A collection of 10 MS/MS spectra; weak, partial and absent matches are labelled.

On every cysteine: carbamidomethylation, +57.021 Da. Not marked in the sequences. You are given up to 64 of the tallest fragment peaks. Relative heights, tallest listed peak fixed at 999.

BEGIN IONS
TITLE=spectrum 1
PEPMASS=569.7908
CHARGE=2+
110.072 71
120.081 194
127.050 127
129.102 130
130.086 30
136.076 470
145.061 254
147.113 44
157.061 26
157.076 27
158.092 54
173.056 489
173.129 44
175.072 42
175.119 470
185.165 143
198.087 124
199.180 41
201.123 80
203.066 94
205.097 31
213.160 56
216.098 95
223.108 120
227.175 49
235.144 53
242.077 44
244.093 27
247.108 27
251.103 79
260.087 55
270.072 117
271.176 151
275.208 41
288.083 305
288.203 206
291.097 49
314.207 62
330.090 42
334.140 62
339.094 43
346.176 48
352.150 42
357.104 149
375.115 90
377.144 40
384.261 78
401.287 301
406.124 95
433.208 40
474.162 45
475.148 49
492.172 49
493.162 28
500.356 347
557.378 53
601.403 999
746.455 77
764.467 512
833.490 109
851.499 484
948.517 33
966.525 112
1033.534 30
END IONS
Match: DGDSYTVILR (99%)
Elemental formula: C49H79N13O18 | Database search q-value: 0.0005 | Neutral mass: 1137.567 Da
Fragment annotation: {"imm(Y)": 136.076, "a2": 145.061, "y1-NH3": 158.092, "b2": 173.056, "internal-TV-CO": 173.129, "internal-DS-CO": 175.072, "y1": 175.119, "internal-VI-CO": 185.165, "internal-IL-CO": 199.180, "internal-TV": 201.123, "internal-DS": 203.066, "internal-VI": 213.160, "internal-SY-CO": 223.108, "internal-IL": 227.175, "internal-SY": 251.103, "a3": 260.087, "b3-H2O": 270.072, "y2-NH3": 271.176, "b3": 288.083, "y2": 288.203, "internal-TVI": 314.207, "internal-SYT-H2O": 334.140, "internal-SYT": 352.150, "b4-H2O": 357.104, "b4": 375.115, "y3-NH3": 384.261, "y3": 401.287, "y4": 500.356, "y5": 601.403, "y6-H2O": 746.455, "y6": 764.467, "y7-H2O": 833.490, "y7": 851.499, "y8-H2O": 948.517, "y8": 966.525}

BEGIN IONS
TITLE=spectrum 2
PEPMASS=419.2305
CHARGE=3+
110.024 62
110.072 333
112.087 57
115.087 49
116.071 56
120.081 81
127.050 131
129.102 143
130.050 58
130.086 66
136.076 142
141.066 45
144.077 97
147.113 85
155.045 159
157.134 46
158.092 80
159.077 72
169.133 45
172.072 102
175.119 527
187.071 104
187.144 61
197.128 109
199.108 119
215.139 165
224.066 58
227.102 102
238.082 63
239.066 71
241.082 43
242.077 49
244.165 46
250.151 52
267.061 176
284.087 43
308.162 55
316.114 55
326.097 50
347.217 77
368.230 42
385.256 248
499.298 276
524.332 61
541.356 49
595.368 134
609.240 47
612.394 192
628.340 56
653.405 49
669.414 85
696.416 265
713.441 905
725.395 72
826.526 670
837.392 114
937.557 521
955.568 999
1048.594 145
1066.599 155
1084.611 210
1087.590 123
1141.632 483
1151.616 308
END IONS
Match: NGEEITARPIR (99%)
Elemental formula: C52H90N18O18 | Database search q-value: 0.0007 | Neutral mass: 1254.670 Da
Fragment annotation: {"imm(R-NH3)": 112.087, "a2": 144.077, "b2-NH3": 155.045, "y1-NH3": 158.092, "internal-GE-CO": 159.077, "b2": 172.072, "y1": 175.119, "internal-GE": 187.071, "internal-IT-CO": 187.144, "internal-IT-H2O": 197.128, "internal-IT": 215.139, "b3-NH3": 284.087, "internal-GEE": 316.114, "y3-NH3": 368.230, "y3": 385.256, "y4-NH3": 524.332, "y4": 541.356, "y5-NH3": 595.368, "y5": 612.394, "p++": 628.340, "y6-NH3": 696.416, "y6": 713.441, "y7": 826.526, "y8-H2O": 937.557, "y8": 955.568, "y9-H2O": 1066.599, "y9": 1084.611, "y10": 1141.632}

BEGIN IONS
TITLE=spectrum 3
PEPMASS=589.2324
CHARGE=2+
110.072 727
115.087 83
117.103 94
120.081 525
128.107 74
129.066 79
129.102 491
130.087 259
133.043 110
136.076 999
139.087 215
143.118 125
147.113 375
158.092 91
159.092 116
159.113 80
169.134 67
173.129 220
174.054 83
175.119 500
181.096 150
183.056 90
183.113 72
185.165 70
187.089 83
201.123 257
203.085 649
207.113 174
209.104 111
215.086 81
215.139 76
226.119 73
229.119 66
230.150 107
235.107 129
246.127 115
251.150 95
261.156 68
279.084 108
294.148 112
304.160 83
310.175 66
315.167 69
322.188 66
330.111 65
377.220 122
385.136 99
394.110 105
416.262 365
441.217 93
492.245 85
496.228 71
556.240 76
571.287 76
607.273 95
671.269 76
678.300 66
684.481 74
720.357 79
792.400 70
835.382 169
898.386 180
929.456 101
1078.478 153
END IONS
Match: M(ox)MDIDDFM(ox)K (65%); alternatively MM(ox)DIDDFM(ox)K (30%)
Positional isomers that this scan does not fully resolve.
Neutral mass: 1176.450 Da
Fragment annotation (first sequence): {"imm(F)": 120.081, "y1-H2O": 129.102, "y1-NH3": 130.087, "y1": 147.113, "b2-CH4SO": 215.086, "y2-CH4SO": 230.150, "b2": 279.084, "y2": 294.148, "b3-CH4SO": 330.111, "y3-CH4SO": 377.220, "b3": 394.110, "y3": 441.217, "y4-CH4SO": 492.245, "y4": 556.240, "y5-CH4SO": 607.273, "y5": 671.269, "y6-CH4SO": 720.357, "y7-CH4SO": 835.382}

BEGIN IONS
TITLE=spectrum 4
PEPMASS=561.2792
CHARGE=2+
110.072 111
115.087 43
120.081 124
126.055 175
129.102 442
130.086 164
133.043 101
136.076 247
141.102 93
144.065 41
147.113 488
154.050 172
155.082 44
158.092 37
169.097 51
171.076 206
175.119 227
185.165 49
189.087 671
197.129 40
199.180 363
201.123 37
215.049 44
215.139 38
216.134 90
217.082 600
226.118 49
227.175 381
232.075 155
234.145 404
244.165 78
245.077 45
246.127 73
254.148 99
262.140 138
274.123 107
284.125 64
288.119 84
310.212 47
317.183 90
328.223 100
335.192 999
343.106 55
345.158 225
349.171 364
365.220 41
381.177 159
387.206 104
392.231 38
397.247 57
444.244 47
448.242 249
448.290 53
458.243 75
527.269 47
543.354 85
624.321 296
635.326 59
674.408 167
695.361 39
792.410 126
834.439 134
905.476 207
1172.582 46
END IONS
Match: SEACLIVSDK (99%)
Elemental formula: C46H80N12O18S | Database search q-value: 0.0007 | From protein: Golgin subfamily A member 2-like (LOC118273377, A0A2H1W370) | Neutral mass: 1120.544 Da
Fragment annotation: {"y1-H2O": 129.102, "y1-NH3": 130.086, "imm(C(cam))": 133.043, "y1": 147.113, "a2": 189.087, "b2": 217.082, "y2": 262.140, "b3": 288.119, "internal-ACL": 345.158, "y3": 349.171, "internal-CLI": 387.206, "y4": 448.242, "internal-ACLI": 458.243, "y6": 674.408, "y7": 834.439, "y8": 905.476}

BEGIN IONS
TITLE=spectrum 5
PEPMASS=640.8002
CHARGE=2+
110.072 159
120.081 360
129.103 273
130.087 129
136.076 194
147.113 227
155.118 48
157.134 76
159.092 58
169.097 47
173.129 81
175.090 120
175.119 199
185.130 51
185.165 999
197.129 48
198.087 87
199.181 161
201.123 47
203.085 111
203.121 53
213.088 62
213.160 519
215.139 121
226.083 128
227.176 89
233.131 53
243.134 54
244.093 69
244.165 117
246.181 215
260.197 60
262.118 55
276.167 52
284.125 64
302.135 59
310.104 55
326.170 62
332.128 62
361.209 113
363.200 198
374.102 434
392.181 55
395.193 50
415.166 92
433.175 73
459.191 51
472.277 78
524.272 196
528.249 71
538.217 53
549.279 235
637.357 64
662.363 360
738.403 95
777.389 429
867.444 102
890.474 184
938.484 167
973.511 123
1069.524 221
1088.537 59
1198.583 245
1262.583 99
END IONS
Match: QDM(ox)IDLWSTR (99%)
Elemental formula: C54H85N15O19S | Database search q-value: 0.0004 | From protein: Large ribosomal subunit protein bL20m (LOC118262058, Q95UN2) | Neutral mass: 1279.586 Da
Fragment annotation: {"imm(W)": 159.092, "y1": 175.119, "b2-H2O": 226.083, "b2": 244.093, "y2": 276.167, "y3": 363.200, "b3-NH3": 374.102, "y4": 549.279, "y5": 662.363, "y6": 777.389, "y7": 890.474, "y8-CH4SO": 973.511, "y9-CH4SO": 1088.537}

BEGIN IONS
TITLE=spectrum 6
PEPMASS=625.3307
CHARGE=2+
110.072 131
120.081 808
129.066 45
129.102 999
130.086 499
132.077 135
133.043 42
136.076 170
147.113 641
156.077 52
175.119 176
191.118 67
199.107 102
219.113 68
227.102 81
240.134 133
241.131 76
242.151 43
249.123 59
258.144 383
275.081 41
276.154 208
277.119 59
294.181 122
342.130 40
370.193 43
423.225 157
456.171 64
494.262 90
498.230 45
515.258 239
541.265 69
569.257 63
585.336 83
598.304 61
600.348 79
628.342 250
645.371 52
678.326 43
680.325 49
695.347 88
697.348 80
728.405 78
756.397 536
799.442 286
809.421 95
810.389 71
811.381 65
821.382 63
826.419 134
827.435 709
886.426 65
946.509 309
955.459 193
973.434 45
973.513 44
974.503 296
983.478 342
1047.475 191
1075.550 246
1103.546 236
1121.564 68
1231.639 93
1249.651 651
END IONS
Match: TRQEIQAFEK (99%)
Elemental formula: C54H88N16O18 | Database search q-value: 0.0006 | From protein: RB1-inducible coiled-coil protein 1 (LOC118273191, A0A9R0ETZ7) | Neutral mass: 1248.647 Da
Fragment annotation: {"imm(F)": 120.081, "y1-H2O": 129.102, "y1-NH3": 130.086, "y1": 147.113, "internal-AF-CO": 191.118, "internal-AF": 219.113, "b2-NH3": 241.131, "internal-IQ": 242.151, "internal-FE-CO": 249.123, "y2-H2O": 258.144, "y2": 276.154, "internal-FE": 277.119, "b6-NH3++": 370.193, "y3": 423.225, "y4": 494.262, "b4-NH3": 498.230, "b4": 515.258, "a5": 600.348, "b5": 628.342, "a6": 728.405, "b6": 756.397, "a7": 799.442, "b7-H2O": 809.421, "b7": 827.435, "a8": 946.509, "b8": 974.503, "a9": 1075.550, "b9": 1103.546, "p": 1249.651}

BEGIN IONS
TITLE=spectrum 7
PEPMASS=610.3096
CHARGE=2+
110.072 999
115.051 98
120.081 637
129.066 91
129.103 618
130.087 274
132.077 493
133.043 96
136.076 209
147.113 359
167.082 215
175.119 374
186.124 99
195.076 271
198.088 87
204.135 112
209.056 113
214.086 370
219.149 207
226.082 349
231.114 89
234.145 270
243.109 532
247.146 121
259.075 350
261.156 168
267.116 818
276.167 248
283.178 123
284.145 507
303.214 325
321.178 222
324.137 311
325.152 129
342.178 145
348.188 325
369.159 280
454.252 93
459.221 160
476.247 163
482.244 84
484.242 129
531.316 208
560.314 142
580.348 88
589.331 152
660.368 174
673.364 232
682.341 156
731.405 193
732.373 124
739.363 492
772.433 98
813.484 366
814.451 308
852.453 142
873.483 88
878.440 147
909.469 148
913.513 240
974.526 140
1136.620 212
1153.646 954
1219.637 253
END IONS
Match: NQVM(ox)AAIQSGGK (99%)
Elemental formula: C49H86N16O18S | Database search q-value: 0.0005 | Neutral mass: 1218.605 Da
Fragment annotation: {"y1-H2O": 129.103, "y1-NH3": 130.087, "y1": 147.113, "y2-H2O": 186.124, "y2": 204.135, "b2-NH3": 226.082, "b2": 243.109, "y3": 261.156, "b3-NH3": 325.152, "b3": 342.178, "y4": 348.188, "y5-NH3": 459.221, "y5": 476.247, "y6": 589.331, "y7": 660.368, "y8": 731.405, "y9": 878.440, "y10-CH4SO": 913.513}

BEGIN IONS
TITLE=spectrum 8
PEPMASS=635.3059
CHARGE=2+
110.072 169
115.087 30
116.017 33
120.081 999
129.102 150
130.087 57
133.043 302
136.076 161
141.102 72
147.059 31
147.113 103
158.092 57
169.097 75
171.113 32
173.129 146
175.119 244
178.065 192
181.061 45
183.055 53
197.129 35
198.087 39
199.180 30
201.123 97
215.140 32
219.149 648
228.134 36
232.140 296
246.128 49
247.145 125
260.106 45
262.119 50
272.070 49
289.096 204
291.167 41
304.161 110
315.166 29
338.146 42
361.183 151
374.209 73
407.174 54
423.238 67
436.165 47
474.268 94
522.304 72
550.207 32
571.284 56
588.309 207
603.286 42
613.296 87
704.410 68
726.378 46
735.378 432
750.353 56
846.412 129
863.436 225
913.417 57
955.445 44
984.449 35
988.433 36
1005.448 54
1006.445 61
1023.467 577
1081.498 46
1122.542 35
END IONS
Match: FVCQFNIEGR (99%)
Elemental formula: C56H84N16O16S | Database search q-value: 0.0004 | Neutral mass: 1268.597 Da
Fragment annotation: {"imm(F)": 120.081, "imm(C(cam))": 133.043, "y1-NH3": 158.092, "y1": 175.119, "a2": 219.149, "internal-NI": 228.134, "y2": 232.140, "b2": 247.145, "internal-VC": 260.106, "internal-FN": 262.119, "internal-CQ": 289.096, "y3": 361.183, "b3": 407.174, "internal-CQF": 436.165, "y4": 474.268, "internal-CQFN": 550.207, "y5-NH3": 571.284, "y5": 588.309, "y6": 735.378, "y7-NH3": 846.412, "y7": 863.436, "y8-H2O": 1005.448, "y8-NH3": 1006.445, "y8": 1023.467, "y9": 1122.542}

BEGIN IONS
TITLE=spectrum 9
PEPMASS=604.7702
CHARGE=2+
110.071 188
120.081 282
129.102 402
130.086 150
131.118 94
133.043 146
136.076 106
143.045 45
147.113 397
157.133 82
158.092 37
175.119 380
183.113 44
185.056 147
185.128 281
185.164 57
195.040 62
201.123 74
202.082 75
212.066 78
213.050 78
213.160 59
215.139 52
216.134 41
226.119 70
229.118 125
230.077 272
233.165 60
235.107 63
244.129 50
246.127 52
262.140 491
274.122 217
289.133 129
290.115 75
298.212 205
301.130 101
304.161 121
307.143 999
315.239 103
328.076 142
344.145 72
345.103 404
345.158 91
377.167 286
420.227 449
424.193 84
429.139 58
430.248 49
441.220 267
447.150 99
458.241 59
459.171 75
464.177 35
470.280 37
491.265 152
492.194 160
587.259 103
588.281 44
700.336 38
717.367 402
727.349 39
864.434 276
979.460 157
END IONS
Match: DNDFIYHER (99%)
Elemental formula: C53H73N15O18 | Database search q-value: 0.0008 | Neutral mass: 1207.526 Da
Fragment annotation: {"imm(H)": 110.071, "imm(F)": 120.081, "imm(Y)": 136.076, "y1-NH3": 158.092, "y1": 175.119, "a2": 202.082, "b2-H2O": 212.066, "b2-NH3": 213.050, "b2": 230.077, "y2": 304.161, "b3-NH3": 328.076, "b3": 345.103, "y3-NH3": 424.193, "y3": 441.220, "y4-NH3": 587.259, "y5-NH3": 700.336, "y5": 717.367, "y6": 864.434, "y7": 979.460}

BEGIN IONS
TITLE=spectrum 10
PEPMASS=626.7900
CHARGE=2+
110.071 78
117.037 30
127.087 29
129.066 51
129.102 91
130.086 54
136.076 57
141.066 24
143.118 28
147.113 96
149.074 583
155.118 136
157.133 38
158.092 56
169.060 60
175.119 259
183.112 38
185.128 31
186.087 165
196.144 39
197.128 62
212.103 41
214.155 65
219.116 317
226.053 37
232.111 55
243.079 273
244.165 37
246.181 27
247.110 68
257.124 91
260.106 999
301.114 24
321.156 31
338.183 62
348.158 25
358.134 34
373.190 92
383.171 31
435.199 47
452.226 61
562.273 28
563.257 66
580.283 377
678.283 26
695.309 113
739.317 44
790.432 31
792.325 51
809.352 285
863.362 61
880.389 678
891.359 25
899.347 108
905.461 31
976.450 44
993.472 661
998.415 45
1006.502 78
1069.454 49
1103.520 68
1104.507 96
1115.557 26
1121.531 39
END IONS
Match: MQIANDQNYR (99%)
Elemental formula: C51H81N17O18S | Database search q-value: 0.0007 | Neutral mass: 1251.565 Da
Fragment annotation: {"imm(Y)": 136.076, "internal-IA-CO": 157.133, "y1-NH3": 158.092, "y1": 175.119, "internal-IA": 185.128, "internal-AN": 186.087, "a2": 232.111, "b2-NH3": 243.079, "b2": 260.106, "internal-AND": 301.114, "y2-NH3": 321.156, "y2": 338.183, "y5++": 348.158, "internal-NDQ": 358.134, "b3": 373.190, "y3-NH3": 435.199, "y3": 452.226, "y4-H2O": 562.273, "y4-NH3": 563.257, "y4": 580.283, "y5-NH3": 678.283, "y5": 695.309, "y6-NH3": 792.325, "y6": 809.352, "y7-NH3": 863.362, "y7": 880.389, "y8-NH3": 976.450, "y8": 993.472, "y9-H2O": 1103.520, "y9-NH3": 1104.507, "y9": 1121.531}

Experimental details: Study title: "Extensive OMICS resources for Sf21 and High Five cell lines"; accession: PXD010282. Organisms in this study: Spodoptera frugiperda and Trichoplusia ni. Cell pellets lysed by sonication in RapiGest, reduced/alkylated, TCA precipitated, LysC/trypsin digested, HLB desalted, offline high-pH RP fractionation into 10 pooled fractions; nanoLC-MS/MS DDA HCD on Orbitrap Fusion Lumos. enzyme=trypsin. The peak lists were processed by MaxQuant, which moves fragments of known charge to their 1+ m/z.